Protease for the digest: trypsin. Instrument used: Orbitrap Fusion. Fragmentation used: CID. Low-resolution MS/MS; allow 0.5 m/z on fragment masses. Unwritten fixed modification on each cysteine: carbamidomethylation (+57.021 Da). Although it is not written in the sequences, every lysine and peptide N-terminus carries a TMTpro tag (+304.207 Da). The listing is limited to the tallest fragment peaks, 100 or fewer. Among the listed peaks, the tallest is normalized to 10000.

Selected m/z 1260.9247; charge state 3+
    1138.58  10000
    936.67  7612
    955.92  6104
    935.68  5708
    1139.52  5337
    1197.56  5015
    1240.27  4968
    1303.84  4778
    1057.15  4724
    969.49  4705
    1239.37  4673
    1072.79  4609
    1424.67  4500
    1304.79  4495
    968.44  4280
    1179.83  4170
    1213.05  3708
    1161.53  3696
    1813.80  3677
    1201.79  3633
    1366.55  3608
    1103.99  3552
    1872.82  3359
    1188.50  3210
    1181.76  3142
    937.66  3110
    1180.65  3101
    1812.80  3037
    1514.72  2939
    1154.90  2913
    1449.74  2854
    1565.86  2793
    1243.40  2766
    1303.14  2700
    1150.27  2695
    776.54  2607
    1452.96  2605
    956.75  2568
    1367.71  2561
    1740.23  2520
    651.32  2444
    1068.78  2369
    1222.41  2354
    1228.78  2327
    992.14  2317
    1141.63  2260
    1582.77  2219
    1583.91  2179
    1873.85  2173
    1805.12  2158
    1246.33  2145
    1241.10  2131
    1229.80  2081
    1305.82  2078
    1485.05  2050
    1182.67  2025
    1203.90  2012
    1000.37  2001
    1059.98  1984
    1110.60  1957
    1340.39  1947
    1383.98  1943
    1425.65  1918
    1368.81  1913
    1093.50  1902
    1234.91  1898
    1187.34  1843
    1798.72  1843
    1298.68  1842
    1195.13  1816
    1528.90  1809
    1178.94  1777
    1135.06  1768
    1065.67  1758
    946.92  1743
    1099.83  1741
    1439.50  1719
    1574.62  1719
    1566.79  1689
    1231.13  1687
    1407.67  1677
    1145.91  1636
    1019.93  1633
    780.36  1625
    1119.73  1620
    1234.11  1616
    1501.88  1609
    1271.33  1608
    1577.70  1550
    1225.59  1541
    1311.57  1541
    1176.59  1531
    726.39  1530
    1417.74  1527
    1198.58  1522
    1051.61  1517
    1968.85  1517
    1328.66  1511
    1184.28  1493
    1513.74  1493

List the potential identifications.
LSEAACEDEDSASEGLGELFLDGLSTENPHGAR
ID confidence: almost certain

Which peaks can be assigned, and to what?
* 651.32 = y6
* 776.54 = b5
* 780.36 = y7
* 968.44 = y9
* 992.14 = y19(2+)
* 1065.67 = b7
* 1138.58 = y11
* 1139.52 = y11 iso1
* 1366.55 = y13
* 1367.71 = y13 iso1
* 1424.67 = b10
* 1425.65 = b10 iso1
* 1513.74 = y14
* 1582.77 = b12
* 1583.91 = b12 iso1
* 1798.72 = b14
* 1812.80 = y17
* 1813.80 = y17 iso1
* 1968.85 = b16

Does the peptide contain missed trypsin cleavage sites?
No, none.

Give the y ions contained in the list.
y6, y7, y9, y11, y13, y14, y17 and y19.

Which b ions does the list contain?
b5, b7, b10, b12, b14 and b16.